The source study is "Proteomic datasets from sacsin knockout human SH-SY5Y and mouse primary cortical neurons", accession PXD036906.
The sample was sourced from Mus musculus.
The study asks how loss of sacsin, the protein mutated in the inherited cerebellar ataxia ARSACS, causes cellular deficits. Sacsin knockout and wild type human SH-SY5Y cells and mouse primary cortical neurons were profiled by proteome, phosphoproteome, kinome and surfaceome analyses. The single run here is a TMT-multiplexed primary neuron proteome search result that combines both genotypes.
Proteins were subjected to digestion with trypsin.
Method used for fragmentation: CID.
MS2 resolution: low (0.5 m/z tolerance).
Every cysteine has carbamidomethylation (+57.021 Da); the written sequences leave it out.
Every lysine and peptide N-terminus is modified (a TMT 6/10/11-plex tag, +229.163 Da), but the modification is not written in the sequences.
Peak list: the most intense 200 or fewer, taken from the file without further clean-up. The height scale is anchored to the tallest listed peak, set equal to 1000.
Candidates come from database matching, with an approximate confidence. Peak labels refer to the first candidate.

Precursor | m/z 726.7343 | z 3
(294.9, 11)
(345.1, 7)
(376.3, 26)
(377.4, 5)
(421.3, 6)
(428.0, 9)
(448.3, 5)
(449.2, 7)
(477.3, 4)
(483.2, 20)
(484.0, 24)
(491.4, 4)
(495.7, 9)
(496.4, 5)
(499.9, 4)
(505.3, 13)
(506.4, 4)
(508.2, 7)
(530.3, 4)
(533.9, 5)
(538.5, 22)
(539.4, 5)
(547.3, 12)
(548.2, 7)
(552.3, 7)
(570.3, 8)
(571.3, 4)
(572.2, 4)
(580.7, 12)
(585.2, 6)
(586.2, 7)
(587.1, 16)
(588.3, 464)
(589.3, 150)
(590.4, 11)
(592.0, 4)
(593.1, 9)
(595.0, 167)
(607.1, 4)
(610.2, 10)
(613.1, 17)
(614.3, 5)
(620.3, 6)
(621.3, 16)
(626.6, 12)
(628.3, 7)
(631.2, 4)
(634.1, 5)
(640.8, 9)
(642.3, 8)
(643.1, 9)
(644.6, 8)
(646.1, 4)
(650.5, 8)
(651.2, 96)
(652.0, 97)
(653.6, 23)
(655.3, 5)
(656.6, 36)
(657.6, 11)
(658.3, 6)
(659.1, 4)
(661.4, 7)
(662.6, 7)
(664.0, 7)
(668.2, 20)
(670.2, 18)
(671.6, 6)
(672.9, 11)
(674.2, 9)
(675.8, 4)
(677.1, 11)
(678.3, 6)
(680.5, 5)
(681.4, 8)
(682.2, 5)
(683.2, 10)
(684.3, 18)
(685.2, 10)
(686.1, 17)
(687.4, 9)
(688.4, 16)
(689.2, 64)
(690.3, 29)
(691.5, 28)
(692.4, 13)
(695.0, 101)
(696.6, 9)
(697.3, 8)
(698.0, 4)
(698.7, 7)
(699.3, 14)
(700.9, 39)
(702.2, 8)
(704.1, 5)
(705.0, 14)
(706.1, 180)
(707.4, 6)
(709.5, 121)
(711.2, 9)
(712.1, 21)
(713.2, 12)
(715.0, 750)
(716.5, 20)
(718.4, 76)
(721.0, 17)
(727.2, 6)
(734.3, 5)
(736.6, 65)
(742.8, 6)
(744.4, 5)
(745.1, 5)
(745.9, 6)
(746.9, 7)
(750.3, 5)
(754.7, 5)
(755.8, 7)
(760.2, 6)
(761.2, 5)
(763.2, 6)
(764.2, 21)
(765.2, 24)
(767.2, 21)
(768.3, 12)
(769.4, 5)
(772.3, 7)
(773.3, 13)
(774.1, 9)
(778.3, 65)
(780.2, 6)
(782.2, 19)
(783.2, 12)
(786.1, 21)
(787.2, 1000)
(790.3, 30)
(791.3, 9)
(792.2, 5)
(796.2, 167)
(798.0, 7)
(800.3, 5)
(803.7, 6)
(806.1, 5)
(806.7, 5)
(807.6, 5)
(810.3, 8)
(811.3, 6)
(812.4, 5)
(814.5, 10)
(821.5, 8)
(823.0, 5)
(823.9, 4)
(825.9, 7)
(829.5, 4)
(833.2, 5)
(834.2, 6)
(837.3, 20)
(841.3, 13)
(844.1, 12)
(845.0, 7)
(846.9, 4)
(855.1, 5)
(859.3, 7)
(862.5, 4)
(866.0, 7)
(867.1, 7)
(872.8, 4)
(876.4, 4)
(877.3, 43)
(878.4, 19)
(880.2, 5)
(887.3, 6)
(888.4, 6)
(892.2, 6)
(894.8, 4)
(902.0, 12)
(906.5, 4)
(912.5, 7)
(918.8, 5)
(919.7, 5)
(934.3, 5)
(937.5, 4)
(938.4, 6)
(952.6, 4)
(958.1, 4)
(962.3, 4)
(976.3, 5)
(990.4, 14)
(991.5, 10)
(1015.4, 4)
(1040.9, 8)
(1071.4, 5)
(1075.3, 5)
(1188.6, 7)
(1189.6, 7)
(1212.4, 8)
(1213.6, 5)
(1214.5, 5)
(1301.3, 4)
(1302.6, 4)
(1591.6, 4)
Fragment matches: 376.3 y1+, 588.3 y3+, 689.2 y4+, 790.3 y5+, 877.3 y6+, 787.2 y12++, 595.0 b8++, 651.2 b9++, 695.0 b10++, 796.2 b12++, 778.3 y12-H2O++, 706.1 a4+, 377.4 y1+ 13C, 589.3 y3+ 13C, 690.3 y4+ 13C, 791.3 y5+ 13C, 878.4 y6+ 13C
Best hit: MFPELNNLLSTTPDK [99%]
Mods: only the fixed ones
Chemical formula: C92[13C]8H162N20[15N]2O29S
Mass error: +0.1 ppm
Share of listed intensity explained: 49%
Cleavages seen: 7 of 14
From protein: Elongator complex protein 6 (Elp6, Q8BK75)
Residues: 1-15
Species: Mus musculus
Order not shown by the fragments: M1-P3, E4-L8, P13-D14